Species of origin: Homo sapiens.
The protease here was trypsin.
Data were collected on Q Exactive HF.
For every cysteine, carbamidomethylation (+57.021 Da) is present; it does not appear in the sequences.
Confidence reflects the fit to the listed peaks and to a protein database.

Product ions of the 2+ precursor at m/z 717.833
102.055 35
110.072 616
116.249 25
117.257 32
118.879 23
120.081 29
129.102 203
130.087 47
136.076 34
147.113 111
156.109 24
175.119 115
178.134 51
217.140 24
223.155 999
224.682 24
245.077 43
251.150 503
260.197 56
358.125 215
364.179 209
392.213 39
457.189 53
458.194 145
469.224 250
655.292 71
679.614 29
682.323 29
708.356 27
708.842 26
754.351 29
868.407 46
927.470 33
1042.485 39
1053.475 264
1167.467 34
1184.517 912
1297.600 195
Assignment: HIMGQNVADYMR
Confidence: firm
Other contenders: none close
Elemental formula: C60H95N19O18S2; Share of listed intensity explained: 75%; Bond coverage: 8 of 11; Protein: Large ribosomal subunit protein uL18 (RPL5, P46777); Protein positions: 198-209; Species: Homo sapiens; Residues the ladder does not order: G4-Q5, A8-D9, Y10-M11
Identified fragments: 223.16 is a2, 1184.52 is y10, 110.07 is H immonium, 251.15 is b2, 1053.48 is y9, 469.22 is y3, 364.18 is b3-H2O, 1297.60 is y11, 175.12 is y1, 655.29 is y5, 868.41 is y7, 136.08 is Y immonium, 754.35 is y6